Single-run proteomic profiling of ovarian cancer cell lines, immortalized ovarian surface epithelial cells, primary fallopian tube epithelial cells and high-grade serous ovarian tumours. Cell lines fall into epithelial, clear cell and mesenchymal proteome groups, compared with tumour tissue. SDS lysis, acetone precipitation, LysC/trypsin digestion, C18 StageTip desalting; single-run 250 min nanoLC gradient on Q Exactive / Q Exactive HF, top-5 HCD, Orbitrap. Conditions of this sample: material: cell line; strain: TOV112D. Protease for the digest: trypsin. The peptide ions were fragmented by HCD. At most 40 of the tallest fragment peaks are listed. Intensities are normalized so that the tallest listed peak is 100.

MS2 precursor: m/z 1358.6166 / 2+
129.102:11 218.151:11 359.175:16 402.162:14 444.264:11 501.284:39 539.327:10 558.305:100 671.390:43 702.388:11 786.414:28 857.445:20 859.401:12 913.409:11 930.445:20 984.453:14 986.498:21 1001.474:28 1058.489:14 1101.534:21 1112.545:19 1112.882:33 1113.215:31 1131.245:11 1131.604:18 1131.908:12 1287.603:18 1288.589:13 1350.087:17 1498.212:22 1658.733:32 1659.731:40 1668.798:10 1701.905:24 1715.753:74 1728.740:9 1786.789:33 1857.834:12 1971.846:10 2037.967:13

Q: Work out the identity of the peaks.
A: {"y2": 218.15, "y4": 501.28, "y5": 558.31, "y6": 671.39, "y7": 786.41, "y9": 986.50, "y10": 1101.53, "y11": 1287.60, "y14": 1658.73, "y15": 1715.75, "y16": 1786.79, "y17": 1857.83, "b4": 359.18, "b9": 859.40, "b10": 930.45, "b11": 1001.47, "b12": 1058.49, "y1-18": 129.10, "b10-17": 913.41, "b11-17": 984.45, "SENA internal": 402.16, "y14 isotope": 1659.73}

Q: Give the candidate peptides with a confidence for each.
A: MGIGLGSENAAGPC[+57.0215]NWDEADIGPWAK, 99%

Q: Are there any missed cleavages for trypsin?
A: Count: 0.

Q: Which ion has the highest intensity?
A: m/z 558.305 is due to y5, that is, the last 5 residues (GPWAK), charge 1+.

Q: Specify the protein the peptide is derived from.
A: Melanoma-associated antigen D2 (MAGED2, Q9UNF1), residues 503 to 528.

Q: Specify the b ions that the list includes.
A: b4, b9, b10, b11 and b12.